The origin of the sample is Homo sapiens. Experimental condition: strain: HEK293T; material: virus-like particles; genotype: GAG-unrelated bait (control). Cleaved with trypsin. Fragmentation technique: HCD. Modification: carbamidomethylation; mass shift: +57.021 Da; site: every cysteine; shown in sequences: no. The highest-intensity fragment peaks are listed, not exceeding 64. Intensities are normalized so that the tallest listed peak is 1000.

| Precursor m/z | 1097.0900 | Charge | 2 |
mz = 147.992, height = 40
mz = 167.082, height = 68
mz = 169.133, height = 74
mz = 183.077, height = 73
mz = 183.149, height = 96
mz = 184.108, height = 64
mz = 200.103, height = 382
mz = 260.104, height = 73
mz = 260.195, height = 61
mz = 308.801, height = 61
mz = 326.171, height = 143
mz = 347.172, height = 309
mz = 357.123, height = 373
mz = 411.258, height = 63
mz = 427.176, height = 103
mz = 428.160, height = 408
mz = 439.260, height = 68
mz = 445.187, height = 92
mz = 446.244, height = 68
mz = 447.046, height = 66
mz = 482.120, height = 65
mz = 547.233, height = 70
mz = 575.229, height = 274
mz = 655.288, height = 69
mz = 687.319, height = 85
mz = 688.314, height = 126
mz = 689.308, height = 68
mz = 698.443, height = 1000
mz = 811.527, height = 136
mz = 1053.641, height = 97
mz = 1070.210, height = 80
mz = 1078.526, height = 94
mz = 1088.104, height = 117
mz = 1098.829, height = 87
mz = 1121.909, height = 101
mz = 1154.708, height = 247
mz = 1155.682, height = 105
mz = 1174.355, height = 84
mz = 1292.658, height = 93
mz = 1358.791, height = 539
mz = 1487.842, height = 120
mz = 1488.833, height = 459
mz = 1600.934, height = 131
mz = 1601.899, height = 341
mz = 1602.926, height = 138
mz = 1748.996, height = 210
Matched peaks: [(260.195, "y2 +IK"), (698.443, "y6"), (811.527, "y7 +L"), (1053.641, "y9 +EL"), (1154.708, "y10 +T"), (1358.791, "y12 +GF"), (1487.842, "y13 +E"), (1600.934, "y14 +L"), (260.104, "b2 +QM"), (445.187, "b4 +NA"), (357.123, "b3-NH3"), (427.176, "b4-H2O"), (428.160, "b4-NH3"), (575.229, "b5-NH3"), (687.319, "b6-H2O"), (688.314, "b6-NH3"), (326.171, "int PID"), (1488.833, "y13 isotope")]
Peptide call: QMNAFLEGFTELLPIDLIK picked at isotope +1, 90%
Modified residues: none; Intensity explained: 59%; Residues the ladder does not order: Q1-M2, N3-A4, G8-F9, E11-L12, P14-L17, I18-K19